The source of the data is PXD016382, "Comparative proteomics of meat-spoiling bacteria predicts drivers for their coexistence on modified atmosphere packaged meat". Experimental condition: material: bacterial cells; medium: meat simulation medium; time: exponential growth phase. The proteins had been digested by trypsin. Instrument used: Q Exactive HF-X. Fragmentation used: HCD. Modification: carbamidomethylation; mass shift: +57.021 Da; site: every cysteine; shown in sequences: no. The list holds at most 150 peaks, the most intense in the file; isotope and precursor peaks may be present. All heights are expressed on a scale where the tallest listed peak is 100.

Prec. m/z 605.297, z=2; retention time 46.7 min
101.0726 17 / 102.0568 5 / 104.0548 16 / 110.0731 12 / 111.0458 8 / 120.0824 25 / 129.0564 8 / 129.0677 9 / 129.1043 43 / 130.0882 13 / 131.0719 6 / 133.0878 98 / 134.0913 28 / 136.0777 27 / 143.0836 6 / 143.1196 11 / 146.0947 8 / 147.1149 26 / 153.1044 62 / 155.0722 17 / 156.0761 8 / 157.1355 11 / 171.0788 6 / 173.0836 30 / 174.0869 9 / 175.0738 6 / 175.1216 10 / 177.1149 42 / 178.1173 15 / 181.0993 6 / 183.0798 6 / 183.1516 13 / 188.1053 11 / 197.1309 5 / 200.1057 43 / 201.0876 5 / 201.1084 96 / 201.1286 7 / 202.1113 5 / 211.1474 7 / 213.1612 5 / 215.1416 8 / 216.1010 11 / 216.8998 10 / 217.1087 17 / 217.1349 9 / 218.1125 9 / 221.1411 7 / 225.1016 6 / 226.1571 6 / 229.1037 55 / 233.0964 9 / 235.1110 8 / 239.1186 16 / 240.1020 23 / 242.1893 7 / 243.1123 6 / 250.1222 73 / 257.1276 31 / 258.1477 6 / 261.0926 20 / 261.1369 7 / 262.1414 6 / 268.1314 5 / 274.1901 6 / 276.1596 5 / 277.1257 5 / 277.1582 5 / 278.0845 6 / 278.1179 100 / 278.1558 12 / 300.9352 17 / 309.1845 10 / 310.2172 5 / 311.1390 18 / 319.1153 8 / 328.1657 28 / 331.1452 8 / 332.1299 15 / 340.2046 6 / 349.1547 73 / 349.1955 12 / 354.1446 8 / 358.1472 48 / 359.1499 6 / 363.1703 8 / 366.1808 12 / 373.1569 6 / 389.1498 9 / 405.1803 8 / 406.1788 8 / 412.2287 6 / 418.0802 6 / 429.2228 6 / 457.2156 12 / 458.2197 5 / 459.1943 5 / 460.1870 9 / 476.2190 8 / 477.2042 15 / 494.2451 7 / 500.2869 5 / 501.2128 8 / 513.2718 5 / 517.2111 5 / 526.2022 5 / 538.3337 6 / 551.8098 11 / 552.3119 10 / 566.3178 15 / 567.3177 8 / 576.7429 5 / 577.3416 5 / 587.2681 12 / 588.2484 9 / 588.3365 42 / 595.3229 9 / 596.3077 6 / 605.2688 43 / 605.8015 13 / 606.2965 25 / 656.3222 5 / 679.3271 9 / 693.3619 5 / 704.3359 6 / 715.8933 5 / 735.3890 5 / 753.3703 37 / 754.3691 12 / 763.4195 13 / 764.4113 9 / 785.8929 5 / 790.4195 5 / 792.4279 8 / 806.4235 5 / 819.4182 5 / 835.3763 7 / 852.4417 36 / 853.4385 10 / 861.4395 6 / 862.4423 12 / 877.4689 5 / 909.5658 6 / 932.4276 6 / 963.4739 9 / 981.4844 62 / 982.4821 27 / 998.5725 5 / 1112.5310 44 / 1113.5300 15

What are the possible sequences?
1) PMEVFEQAMK (99%)

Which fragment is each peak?
Imm-Q: 101.0726
Imm-E: 102.0568
Imm-M: 104.0548
Imm-F: 120.0824
y(1)-H2O: 129.1043
y(1)-NH3: 130.0882
y(1): 147.1149
a(2): 201.1084
a(2) M+1: 202.1113
b(2): 229.1037
y(2): 278.1558
internal QAM: 331.1452
y(3): 349.1955
b(3): 358.1472
b(3) M+1: 359.1499
internal FEQ: 405.1803
a(4): 429.2228
b(4): 457.2156
b(4) M+1: 458.2197
internal FEQA: 476.2190
y(6): 753.3703
y(6) M+1: 754.3691
y(7): 852.4417
y(7) M+1: 853.4385
b(8): 932.4276
y(8)-H2O: 963.4739
y(8): 981.4844
y(8) M+1: 982.4821
y(9): 1112.5310
y(9) M+1: 1113.5300

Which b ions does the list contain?
b2, b3, b4 and b8.